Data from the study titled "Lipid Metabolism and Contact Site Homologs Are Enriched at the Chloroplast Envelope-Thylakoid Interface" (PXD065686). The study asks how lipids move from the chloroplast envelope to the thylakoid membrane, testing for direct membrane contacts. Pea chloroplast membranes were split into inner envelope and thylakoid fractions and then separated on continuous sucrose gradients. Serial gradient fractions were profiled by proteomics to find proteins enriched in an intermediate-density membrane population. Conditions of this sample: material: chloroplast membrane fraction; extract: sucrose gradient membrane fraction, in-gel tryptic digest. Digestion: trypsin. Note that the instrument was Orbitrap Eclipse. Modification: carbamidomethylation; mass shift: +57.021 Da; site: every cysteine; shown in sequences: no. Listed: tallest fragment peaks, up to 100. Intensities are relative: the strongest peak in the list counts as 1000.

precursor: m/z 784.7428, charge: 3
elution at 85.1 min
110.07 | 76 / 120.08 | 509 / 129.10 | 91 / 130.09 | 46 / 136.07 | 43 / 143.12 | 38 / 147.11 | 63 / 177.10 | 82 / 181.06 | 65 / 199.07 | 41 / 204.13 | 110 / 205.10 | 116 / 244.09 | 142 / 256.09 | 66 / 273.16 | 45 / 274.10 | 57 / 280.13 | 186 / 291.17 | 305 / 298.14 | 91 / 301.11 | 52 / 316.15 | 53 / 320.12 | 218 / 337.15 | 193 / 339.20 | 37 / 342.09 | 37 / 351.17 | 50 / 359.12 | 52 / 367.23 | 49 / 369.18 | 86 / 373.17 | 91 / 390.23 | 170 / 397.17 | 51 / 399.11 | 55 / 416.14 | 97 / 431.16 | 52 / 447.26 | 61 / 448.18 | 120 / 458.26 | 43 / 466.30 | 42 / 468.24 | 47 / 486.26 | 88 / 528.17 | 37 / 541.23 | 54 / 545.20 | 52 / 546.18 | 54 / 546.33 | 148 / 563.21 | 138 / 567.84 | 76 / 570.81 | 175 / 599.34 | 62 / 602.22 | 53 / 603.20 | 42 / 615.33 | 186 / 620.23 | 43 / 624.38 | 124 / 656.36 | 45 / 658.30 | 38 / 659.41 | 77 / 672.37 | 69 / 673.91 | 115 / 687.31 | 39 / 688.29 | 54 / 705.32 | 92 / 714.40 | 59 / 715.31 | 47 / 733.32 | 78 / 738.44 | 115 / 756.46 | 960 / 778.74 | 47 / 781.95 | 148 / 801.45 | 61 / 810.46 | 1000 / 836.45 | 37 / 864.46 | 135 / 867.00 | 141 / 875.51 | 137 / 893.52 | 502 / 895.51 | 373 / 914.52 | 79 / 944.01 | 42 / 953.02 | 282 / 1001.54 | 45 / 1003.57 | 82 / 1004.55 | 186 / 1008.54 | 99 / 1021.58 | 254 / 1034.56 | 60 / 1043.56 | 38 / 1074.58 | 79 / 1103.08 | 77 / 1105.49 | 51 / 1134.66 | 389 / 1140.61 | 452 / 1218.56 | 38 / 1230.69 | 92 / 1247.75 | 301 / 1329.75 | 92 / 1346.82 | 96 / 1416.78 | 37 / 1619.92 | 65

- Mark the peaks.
  y1 = 147.11, y2 = 204.13, y3 = 291.17, y4 = 390.23, y6 = 546.33, y7 = 659.41, y8 = 756.46, y9 = 893.52, y9 2+ = 447.26, y10 = 1021.58, y11 = 1134.66, y11 2+ = 567.84, y12 = 1247.75, y12 2+ = 624.38, y13 = 1346.82, y13 2+ = 673.91, y14 2+ = 738.44, y15 2+ = 781.95, y16 = 1619.92, y16 2+ = 810.46, y17 2+ = 867.00, y18 2+ = 895.51, y19 2+ = 953.02, y21 2+ = 1074.58, y22 2+ = 1103.08, b2 = 205.10, b3 = 320.12, b4 = 448.18, b5 = 563.21, b6 = 620.23, b7 = 733.32, b12 = 1218.56, y1-H2O = 129.10, y1-NH3 = 130.09, y3-H2O = 273.16, y9-H2O = 875.51, y10-H2O = 1003.57, y10-NH3 = 1004.55, y16-H2O 2+ = 801.45, y19-H2O 2+ = 944.01, y20-NH3 2+ = 1008.54, b4-NH3 = 431.16, b5-H2O = 545.20, b5-NH3 = 546.18, b6-H2O = 602.22, b6-NH3 = 603.20, b7-H2O = 715.31, a2 = 177.10, a7 = 705.32, prec-H2O 3+ = 778.74, internal-DQ = 244.09, internal-GSE-H2O = 256.09, internal-GSE = 274.10, internal-SEV-H2O = 298.14, internal-GDQ = 301.11, internal-SEV = 316.15, internal-DQD = 359.12, internal-PLGV = 367.23, internal-GSEV = 373.17, internal-GDQD = 416.14, internal-PLGVV = 466.30, immonium H = 110.07, immonium F = 120.08

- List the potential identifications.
  FGDQDGIGSEVLLQHPLGVVSGK (prob. 99%)

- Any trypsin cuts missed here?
  Zero.